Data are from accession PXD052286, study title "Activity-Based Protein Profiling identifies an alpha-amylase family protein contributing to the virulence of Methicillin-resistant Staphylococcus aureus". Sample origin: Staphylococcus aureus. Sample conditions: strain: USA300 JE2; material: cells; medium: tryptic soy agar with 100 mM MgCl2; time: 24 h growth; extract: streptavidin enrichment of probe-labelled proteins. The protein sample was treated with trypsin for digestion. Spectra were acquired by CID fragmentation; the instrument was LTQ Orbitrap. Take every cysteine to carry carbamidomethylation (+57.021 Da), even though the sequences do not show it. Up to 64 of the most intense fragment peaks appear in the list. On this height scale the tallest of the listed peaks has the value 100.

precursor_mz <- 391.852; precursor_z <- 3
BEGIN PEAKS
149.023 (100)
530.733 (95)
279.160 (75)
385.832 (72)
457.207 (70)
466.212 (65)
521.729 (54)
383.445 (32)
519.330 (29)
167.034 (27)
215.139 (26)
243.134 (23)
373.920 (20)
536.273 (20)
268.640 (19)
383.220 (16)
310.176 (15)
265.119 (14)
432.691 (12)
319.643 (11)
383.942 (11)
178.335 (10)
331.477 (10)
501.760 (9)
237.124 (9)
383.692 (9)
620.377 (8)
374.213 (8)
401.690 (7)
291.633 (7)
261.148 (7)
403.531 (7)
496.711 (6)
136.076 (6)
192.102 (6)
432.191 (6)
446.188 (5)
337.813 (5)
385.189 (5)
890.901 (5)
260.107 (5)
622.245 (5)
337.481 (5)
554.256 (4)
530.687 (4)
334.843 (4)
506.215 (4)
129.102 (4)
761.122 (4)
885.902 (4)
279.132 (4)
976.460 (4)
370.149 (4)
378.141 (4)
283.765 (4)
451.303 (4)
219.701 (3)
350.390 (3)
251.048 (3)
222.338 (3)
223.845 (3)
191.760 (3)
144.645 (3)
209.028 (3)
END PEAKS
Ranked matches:
1. IEEEHPEYK (0.99)
Calculated monoisotopic mass: 1172.5350 Da
Intensity explained: 41%
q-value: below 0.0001
Precursor neutral mass: 1172.534 Da
Fragment assignments: 310.176 y2 | 536.273 y4 | 268.640 y4²⁺ | 401.690 y6²⁺ | 466.212 y7²⁺ | 530.733 y8²⁺ | 243.134 b2 | 319.643 b5²⁺ | 432.691 b7²⁺ | 129.102 y1-H2O | 457.207 y7-H2O²⁺ | 521.729 y8-H2O²⁺ | 215.139 a2 | 136.076 imm Y